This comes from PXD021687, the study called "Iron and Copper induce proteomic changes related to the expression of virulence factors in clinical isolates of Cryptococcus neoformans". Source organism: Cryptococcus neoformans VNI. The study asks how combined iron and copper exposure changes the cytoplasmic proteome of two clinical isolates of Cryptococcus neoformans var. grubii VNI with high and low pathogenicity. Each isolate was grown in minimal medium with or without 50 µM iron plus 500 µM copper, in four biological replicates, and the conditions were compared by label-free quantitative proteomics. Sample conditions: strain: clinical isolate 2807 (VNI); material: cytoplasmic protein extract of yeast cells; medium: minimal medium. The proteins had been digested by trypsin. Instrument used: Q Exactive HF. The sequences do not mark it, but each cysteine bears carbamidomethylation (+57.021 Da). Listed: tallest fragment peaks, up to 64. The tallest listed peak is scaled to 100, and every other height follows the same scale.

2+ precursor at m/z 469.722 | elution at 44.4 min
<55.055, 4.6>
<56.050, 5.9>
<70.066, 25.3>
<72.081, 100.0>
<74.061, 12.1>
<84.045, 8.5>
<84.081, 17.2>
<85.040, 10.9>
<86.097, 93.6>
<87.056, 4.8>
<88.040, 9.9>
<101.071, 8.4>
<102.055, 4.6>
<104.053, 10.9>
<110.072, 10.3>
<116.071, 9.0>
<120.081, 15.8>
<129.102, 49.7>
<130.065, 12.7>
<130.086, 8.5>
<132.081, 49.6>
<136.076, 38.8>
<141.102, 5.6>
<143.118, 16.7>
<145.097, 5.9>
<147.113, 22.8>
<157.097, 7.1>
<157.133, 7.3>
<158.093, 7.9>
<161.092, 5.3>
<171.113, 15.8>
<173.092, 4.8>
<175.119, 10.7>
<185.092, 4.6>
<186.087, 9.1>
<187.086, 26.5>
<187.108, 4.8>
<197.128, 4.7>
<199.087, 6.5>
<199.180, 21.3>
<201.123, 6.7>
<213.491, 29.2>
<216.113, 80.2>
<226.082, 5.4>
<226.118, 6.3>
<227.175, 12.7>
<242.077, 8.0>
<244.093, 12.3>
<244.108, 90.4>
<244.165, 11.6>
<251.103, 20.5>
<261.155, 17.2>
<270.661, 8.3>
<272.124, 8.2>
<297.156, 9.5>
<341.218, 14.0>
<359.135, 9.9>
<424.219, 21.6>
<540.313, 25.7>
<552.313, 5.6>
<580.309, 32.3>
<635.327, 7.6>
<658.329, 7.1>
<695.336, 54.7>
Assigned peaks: Imm-V 72.081, Imm-K-NH3 84.081, Imm-N 87.056, Imm-D 88.040, y1-H2O 129.102, y1-NH3 130.086, Imm-Y 136.076, y1 147.113, a2 216.113, b2 244.108, y2 261.155, DGV internal 272.124, b3 359.135, y3 424.219, y5 580.309, y6 695.336
Leading candidate: GWDGVYNK, 0.99
Mods: none
Formula: C43H59N11O13
Source protein: Glycosyl transferase CAP10 domain-containing protein (CNAG_06813, J9VMI9)
Taxon: Cryptococcus neoformans
Observed mass: 937.429 Da